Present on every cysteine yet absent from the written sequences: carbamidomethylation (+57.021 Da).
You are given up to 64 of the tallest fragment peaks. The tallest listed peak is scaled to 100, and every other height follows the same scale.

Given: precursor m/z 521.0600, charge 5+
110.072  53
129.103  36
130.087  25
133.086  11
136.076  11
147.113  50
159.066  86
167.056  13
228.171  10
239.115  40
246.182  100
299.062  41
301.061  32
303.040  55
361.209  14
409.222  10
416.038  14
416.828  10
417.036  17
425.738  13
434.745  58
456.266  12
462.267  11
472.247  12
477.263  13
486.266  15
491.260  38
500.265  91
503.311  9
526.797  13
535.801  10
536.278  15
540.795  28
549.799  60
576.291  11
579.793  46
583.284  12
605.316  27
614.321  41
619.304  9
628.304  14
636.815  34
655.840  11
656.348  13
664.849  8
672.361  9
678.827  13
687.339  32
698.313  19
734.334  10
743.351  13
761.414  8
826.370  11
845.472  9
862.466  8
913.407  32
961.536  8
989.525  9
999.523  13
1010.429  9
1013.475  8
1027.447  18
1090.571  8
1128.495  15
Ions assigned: 147.113 -> y1; 246.182 -> y2; 361.209 -> y3; 672.361 -> y6; 472.247 -> y8^2+; 536.278 -> y9^2+; 579.793 -> y10^2+; 636.815 -> y11^2+; 687.339 -> y12^2+; 129.103 -> y1-18; 130.087 -> y1-17; 228.171 -> y2-18; 628.304 -> y11-17^2+; 678.827 -> y12-17^2+; 743.351 -> y13-17^2+
Proposed sequence: [+42.0106]-IGMVNRVGMVETNSQDRPVDDVK
Confidence: 90%
Mods: acetylation on the N-terminus
Molecular formula: C107H181N33O38S2
Precursor mass error: -1.9 ppm
Explained intensity: 28%
Bond coverage: 9 of 22
Protein: Peptidyl-prolyl cis-trans isomerase-like 1 (PPIL1, Q9Y3C6)
Measured neutral mass: 2600.264 Da

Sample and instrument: The sample was obtained from Homo sapiens. For these spectra the fragmentation method was HCD.